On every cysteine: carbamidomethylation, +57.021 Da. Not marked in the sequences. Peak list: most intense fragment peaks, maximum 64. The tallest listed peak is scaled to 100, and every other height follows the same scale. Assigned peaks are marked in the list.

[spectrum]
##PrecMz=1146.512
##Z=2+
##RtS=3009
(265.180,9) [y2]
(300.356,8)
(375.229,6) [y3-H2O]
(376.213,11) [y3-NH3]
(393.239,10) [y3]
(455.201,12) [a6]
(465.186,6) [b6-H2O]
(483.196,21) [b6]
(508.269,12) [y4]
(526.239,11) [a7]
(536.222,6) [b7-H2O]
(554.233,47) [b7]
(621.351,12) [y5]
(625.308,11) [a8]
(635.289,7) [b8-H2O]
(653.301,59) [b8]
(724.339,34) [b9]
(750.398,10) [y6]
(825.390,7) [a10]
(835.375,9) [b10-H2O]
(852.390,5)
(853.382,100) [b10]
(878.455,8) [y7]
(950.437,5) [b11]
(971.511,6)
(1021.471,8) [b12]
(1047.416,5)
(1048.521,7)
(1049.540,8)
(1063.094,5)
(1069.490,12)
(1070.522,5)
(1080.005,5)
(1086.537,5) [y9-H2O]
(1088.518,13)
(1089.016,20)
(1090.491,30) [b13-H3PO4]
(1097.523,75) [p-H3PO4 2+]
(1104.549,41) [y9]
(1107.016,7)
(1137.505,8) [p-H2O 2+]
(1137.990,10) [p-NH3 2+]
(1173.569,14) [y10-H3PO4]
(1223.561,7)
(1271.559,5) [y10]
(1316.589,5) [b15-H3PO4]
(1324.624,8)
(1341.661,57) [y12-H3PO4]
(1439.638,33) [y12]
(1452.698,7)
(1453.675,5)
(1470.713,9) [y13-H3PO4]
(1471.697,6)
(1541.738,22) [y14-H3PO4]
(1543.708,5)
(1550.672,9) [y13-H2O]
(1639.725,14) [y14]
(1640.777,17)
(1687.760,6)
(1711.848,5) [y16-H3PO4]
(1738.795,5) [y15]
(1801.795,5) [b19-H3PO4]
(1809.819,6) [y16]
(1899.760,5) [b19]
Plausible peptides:
#1 SGGSGHAVAEPAS[Phospho]PEQELDQNK[Label:2H(4)] | 99%
Mods: phosphorylation on S13 and a SILAC label on K22; Theoretical neutral mass: 2291.0005 Da; Bond coverage: 14 of 21; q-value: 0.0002; Protein match: Proliferation marker protein Ki-67 (MKI67, P46013); Order not fixed by the main ion series: S1-H6, P14-E15, N21-K22

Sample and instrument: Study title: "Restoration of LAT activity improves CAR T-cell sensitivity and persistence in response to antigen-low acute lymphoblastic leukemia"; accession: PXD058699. Species sampled: Homo sapiens. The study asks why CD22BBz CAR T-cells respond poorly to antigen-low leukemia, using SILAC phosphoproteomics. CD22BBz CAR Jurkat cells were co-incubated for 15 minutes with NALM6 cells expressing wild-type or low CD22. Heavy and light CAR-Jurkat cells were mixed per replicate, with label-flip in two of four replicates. Experimental condition: strain: Jurkat (CD22BBz CAR clone) co-incubated with NALM6; material: cells; time: 15 min co-incubation; extract: phosphopeptides (TiO2 and Fe-NTA enrichment); fraction: high pH fraction 11. Digestion was done with trypsin. Recorded with HCD fragmentation (instrument: Q Exactive HF-X).